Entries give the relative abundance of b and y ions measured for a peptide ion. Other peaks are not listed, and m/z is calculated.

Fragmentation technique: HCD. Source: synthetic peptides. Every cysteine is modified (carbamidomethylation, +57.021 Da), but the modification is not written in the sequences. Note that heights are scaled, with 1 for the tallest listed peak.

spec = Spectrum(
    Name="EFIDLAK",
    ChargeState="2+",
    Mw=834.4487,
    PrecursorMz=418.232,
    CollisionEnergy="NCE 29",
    mz=[147.11,218.15,277.12,280.18,331.23,353.71,446.26,559.34,706.41],
    intensity=[0.301,0.563,0.044,0.052,0.313,0.010,1.000,0.513,0.048],
    annotation=["y1","y2","b2","y5^2+","y3","y6^2+","y4","y5","y6"]
)

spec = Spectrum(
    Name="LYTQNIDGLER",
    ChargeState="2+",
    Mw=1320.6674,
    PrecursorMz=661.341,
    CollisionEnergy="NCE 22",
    mz=[175.12,277.15,304.16,378.20,417.25,472.74,474.27,506.26,523.27,589.29,604.80,620.30,702.38,733.39,816.42,848.41,905.44,944.48,1018.52,1045.53,1147.56,1208.59],
    intensity=[0.072,0.592,0.099,0.185,0.021,0.071,0.228,0.084,0.981,0.660,0.253,0.103,0.281,0.119,0.588,0.065,0.013,0.343,0.026,1.000,0.020,0.055],
    annotation=["y1","b2","y2","b3","y3","y8^2+","y4","b4","y9^2+","y5","y10^2+","b5","y6","b6","y7","b7","b8","y8","b9","y9","b10","y10"]
)

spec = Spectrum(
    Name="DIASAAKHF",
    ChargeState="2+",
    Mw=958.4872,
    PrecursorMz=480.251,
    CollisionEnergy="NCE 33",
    mz=[166.09,229.12,251.64,287.16,300.16,303.15,330.68,366.20,387.19,397.71,422.74,431.24,458.22,502.28,529.26,573.31,660.35,731.38,794.42],
    intensity=[0.135,1.000,0.002,0.060,0.207,0.958,0.192,0.405,0.031,0.018,0.052,0.113,0.008,0.109,0.009,0.135,0.290,0.529,0.004],
    annotation=["y1","b2","y4^2+","y5^2+","b3","y2","y6^2+","y7^2+","b4","b8^2+","y8^2+","y3","b5","y4","b6","y5","y6","y7","b8"]
)

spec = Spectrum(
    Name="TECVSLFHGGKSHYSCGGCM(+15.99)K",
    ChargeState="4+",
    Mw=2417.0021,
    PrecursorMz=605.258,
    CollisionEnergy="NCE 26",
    mz=[147.11,231.10,391.13,527.88,643.61,676.63,722.79,729.98,772.99,791.32,815.28,964.91,978.35],
    intensity=[0.028,0.243,0.036,0.020,0.223,0.280,0.114,1.000,0.106,0.036,0.066,0.118,0.029],
    annotation=["y1","b2","b3","y14^3+","y17^3+","y18^3+","y13^2+","y19^3+","y20^3+","y14^2+","y7","y17^2+","y8"]
)

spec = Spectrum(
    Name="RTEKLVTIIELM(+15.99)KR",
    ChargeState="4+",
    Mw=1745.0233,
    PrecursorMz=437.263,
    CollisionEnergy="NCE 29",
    mz=[152.11,175.12,225.63,258.15,258.16,282.17,303.21,314.69,346.69,352.23,364.23,373.56,387.20,403.23,411.25,414.75,450.25,453.95,459.78,471.29,510.30,515.29,527.83,530.65,559.83,563.33,592.36,616.38,628.38,692.38,727.45,805.46,918.54,1019.59],
    intensity=[0.012,0.354,0.031,0.107,0.107,0.237,0.161,0.573,0.067,0.016,0.360,0.019,0.326,0.419,0.025,0.135,0.240,0.025,0.324,0.321,1.000,0.942,0.300,0.023,0.592,0.272,0.100,0.097,0.400,0.354,0.041,0.302,0.047,0.025],
    annotation=["y2^2+","y1","y3^2+","b4^2+","b2","y4^2+","y2","b5^2+","y5^2+","b9^3+","b6^2+","y9^3+","b3","y6^2+","y10^3+","b7^2+","y3","y11^3+","y7^2+","b8^2+","y8^2+","b4","b9^2+","y13^3+","y9^2+","y4","b10^2+","y10^2+","b5","y5","b6","y6","y7","y8"]
)

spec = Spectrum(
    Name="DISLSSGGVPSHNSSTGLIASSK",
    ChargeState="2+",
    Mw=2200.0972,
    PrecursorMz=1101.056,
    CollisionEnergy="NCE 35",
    mz=[147.11,229.12,234.14,316.15,321.18,392.21,429.23,505.30,516.27,601.31,618.38,644.83,660.32,675.40,693.35,717.34,742.89,771.40,776.45,792.37,799.91,816.41,843.43,863.48,886.94,943.48,950.52,987.00,1064.56,1137.55,1201.62,1251.60,1288.65,1385.70],
    intensity=[0.238,0.601,0.435,0.828,0.717,1.000,0.141,0.358,0.187,0.169,0.078,0.078,0.050,0.226,0.469,0.183,0.054,0.057,0.165,0.037,0.062,0.095,0.105,0.166,0.110,0.055,0.280,0.086,0.357,0.048,0.181,0.056,0.101,0.777],
    annotation=["y1","b2","y2","b3","y3","y4","b4","y5","b5","y12^2+","y6","y13^2+","b7","y7","y14^2+","b8","y15^2+","y16^2+","y8","b17^2+","y17^2+","b9","y18^2+","y9","y19^2+","y20^2+","y10","y21^2+","y11","b12","y12","b13","y13","y14"]
)

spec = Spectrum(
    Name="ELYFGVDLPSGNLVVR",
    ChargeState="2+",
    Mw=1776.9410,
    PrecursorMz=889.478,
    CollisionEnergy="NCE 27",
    mz=[175.12,243.13,274.19,373.26,406.20,421.25,477.79,486.34,553.27,600.38,610.29,613.35,657.40,686.88,709.36,744.44,768.41,824.38,841.49,937.47,954.57,1069.60,1168.67,1225.69,1372.76,1405.70,1535.82],
    intensity=[0.026,0.159,0.034,0.024,0.143,0.011,0.002,0.012,0.029,0.010,0.048,0.003,0.024,0.042,0.058,0.032,0.052,0.065,1.000,0.054,0.204,0.482,0.101,0.355,0.161,0.002,0.029],
    annotation=["y1","b2","y2","y3","b3","y8^2+","y9^2+","y4","b4","y5","b5","y12^2+","y6","y13^2+","b6","y7","y14^2+","b7","y8","b8","y9","y10","y11","y12","y13","b13","y14"]
)

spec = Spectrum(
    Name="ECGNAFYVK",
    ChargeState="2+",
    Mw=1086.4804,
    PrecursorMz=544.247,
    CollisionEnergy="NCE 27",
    mz=[147.11,246.18,290.08,409.24,479.73,556.31,627.35,741.39,798.41],
    intensity=[0.715,0.376,0.184,0.414,0.231,0.431,0.558,0.223,1.000],
    annotation=["y1","y2","b2","y3","y8^2+","y4","y5","y6","y7"]
)

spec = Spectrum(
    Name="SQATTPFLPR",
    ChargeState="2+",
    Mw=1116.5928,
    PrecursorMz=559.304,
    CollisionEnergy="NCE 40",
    mz=[175.12,216.10,272.17,287.14,315.19,385.26,532.32,629.38,730.42,831.47,902.51],
    intensity=[0.608,1.000,0.321,0.221,0.073,0.078,0.075,0.736,0.206,0.304,0.606],
    annotation=["y1","b2","y2","b3","y5^2+","y3","y4","y5","y6","y7","y8"]
)

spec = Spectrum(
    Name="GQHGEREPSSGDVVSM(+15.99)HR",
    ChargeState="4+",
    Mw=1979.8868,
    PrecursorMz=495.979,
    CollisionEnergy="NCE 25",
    mz=[175.12,186.09,273.63,312.18,323.16,372.69,397.68,459.21,546.25,553.59,561.75,594.28,599.28,619.26,645.31,668.80,718.33],
    intensity=[0.042,0.097,0.149,0.086,0.210,0.164,0.062,0.103,0.753,0.234,0.036,0.129,0.556,1.000,0.155,0.848,0.082],
    annotation=["y1","b2","y4^2+","y2","y5^2+","y6^2+","b7^2+","y3","y4","y15^3+","b11^2+","y11^2+","y16^3+","b12^2+","y5","b13^2+","b14^2+"]
)

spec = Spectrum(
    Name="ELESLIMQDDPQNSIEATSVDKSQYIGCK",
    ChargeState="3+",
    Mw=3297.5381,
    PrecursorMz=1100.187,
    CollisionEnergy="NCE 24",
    mz=[243.13,364.16,372.18,459.21,477.25,572.29,640.31,642.82,685.38,728.86,768.37,793.38,816.42,893.44,983.50,1014.49,1059.50,1063.02,1098.52,1120.53,1174.53,1178.04,1242.07,1284.63,1307.59,1364.13,1385.67,1420.68,1456.71,1464.19,1528.71,1585.75],
    intensity=[0.094,0.094,0.082,0.100,0.032,0.286,0.022,0.016,0.280,0.050,0.025,0.059,0.056,0.022,0.050,0.019,0.020,0.691,0.035,0.228,0.041,0.395,0.380,0.031,1.000,0.435,0.030,0.064,0.037,0.091,0.026,0.036],
    annotation=["b2","y3","b3","b4","y4","b5","y5","y11^2+","b6","y13^2+","y6","y14^2+","b7","y16^2+","y8","y18^2+","b9","y19^2+","y9","y20^2+","b10","y21^2+","y22^2+","y11","y23^2+","y24^2+","y12","y25^2+","y13","y26^2+","y27^2+","y14"]
)